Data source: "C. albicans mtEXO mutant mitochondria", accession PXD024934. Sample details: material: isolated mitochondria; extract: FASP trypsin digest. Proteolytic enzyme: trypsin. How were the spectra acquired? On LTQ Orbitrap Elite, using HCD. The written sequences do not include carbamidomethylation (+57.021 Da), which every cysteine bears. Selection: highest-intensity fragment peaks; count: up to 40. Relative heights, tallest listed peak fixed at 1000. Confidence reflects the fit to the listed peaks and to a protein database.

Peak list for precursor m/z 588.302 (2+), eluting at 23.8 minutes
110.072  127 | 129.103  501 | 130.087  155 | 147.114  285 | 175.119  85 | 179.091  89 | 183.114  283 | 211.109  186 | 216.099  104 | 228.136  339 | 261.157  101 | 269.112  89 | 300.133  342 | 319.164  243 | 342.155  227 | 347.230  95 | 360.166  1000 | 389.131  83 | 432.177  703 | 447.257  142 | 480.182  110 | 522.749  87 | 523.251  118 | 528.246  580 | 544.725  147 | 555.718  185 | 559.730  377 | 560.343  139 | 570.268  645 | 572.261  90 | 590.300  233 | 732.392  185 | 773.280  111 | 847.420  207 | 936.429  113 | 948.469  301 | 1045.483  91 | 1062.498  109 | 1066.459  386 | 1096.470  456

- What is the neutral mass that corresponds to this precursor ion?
  Subtract 1.00728 from the m/z and multiply the result by 2: 1174.589 Da.

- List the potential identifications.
    LNTN[Deamidated]GDIKGDK | very high

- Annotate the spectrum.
  y1-H2O 129.103; y1-NH3 130.087; y1 147.114; b2-NH3 211.109; b2 228.136; y3 319.164; internal-TN[Deamidated]GD 389.131; y4 447.257; y10-H2O++ 522.749; y10-NH3++ 523.251; y5 560.343; y7 732.392; y8 847.420; y9 948.469; y10-NH3 1045.483

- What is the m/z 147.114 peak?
  m/z 147.114 = y1; the last residue (K), charge 1+.

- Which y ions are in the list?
  y1, y3, y4, y5, y7, y8 and y9.